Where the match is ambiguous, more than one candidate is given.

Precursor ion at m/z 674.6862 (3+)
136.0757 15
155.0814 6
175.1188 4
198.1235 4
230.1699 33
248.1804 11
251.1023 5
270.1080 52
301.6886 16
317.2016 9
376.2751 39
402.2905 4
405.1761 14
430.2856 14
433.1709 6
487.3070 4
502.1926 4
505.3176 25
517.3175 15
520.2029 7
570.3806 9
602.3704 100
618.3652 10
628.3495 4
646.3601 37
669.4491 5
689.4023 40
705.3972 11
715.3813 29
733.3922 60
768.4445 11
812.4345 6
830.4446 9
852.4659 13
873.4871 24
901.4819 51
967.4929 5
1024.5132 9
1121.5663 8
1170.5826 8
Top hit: [TMT6plex]-SLSESPAPGDYSPEK[TMT6plex] [99%]
Molecular formula: C83[13C]8H142N18[15N]2O31 | Calculated monoisotopic mass: 2021.0359 Da | Precursor mass error: +0.4 ppm | Matched intensity: 92% | Bonds covered: 14 of 14 | Neutral mass: 2021.037 Da
Annotation: {"136.0757": "Y immonium", "155.0814": "PG internal", "230.1699": "cleaved tag", "251.1023": "YS internal", "270.1080": "PGD internal", "301.6886": "y3(2+)", "317.2016": "b1", "376.2751": "y1", "402.2905": "a2", "430.2856": "b2", "433.1709": "PGDY internal", "487.3070": "y2-H2O", "505.3176": "y2", "517.3175": "b3", "520.2029": "PGDYS internal", "602.3704": "y3", "618.3652": "a4", "628.3495": "b4-H2O", "646.3601": "b4", "689.4023": "y4", "705.3972": "a5", "715.3813": "b5-H2O", "733.3922": "b5", "812.4345": "b6-H2O", "830.4446": "b6", "852.4659": "y5", "873.4871": "a7", "901.4819": "b7", "967.4929": "y6", "1024.5132": "y7", "1121.5663": "y8", "1170.5826": "b10"}

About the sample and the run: The sample is from Drosophila melanogaster. Sample details: run type: fraction series; strain: w1118; material: thorax (skeletal muscle), male; mixed conditions: age 1 week and 8 weeks; fraction: 6. The proteins underwent trypsin digestion. Fragmentation was carried out by HCD, with Orbitrap Fusion as the instrument.